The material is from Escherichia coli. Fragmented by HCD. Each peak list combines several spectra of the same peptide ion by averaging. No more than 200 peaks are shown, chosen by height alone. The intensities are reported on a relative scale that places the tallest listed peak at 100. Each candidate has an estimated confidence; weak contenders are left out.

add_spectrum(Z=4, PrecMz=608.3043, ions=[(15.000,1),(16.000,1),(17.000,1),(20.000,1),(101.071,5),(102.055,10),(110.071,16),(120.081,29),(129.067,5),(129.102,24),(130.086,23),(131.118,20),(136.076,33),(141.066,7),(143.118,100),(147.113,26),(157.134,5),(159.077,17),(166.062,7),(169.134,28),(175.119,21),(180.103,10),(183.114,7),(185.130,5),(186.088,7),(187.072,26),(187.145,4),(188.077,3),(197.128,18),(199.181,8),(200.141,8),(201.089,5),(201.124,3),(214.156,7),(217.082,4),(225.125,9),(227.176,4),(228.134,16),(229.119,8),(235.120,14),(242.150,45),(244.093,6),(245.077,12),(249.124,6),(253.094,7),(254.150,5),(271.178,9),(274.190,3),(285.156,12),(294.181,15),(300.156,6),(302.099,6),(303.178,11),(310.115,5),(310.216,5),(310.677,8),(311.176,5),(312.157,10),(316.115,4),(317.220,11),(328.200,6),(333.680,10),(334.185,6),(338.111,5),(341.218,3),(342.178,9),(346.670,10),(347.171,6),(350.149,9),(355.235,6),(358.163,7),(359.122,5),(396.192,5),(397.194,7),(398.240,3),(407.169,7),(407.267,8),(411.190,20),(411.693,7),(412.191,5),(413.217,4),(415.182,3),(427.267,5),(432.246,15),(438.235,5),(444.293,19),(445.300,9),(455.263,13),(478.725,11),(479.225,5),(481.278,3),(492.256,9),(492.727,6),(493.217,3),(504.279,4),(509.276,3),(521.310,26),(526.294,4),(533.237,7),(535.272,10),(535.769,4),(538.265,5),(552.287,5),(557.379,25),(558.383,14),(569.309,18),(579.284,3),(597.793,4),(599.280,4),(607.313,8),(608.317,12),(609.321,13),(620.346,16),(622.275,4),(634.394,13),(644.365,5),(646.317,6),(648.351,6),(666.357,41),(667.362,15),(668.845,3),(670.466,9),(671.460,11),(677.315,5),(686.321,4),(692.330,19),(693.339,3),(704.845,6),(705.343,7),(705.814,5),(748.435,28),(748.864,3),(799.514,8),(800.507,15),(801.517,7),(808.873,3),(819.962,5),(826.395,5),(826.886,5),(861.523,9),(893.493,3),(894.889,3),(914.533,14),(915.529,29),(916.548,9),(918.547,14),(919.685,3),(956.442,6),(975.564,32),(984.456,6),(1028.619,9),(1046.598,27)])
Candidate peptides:
#1 LQILADEYLPVDEGGIPHDGLK and a potassium ion in place of a proton (+37.956 Da), position not fixed by the fragments, very likely
Source protein: Aldose 1-epimerase (galM, P0A9C3)
Position in protein: 192-213
Species: Escherichia coli
What each peak is:
mz,ion
147.113,y1 +K
317.220,y3 +GL
432.246,y4 +D
569.309,y5 +H
285.156,y5^2+
666.357,y6 +P
333.680,y6^2+
893.493,y9 +GGI
242.150,b2 +LQ
355.235,b3 +I
129.102,y1-18
130.086,y1-17
648.351,y6-18
225.125,b2-17
214.156,a2
228.134,GGI internal
244.093,EGG internal
302.099,DEG internal
310.115,HDG internal
310.216,LPV internal
312.157,PVD internal
338.111,LAD[Cation:K] internal
350.149,PHD internal
359.122,DEGG internal
407.169,PHDG internal
101.071,imm Q
102.055,imm E
110.071,imm H
136.076,imm Y
334.185,y6^2+ M+1
667.362,y6 M+1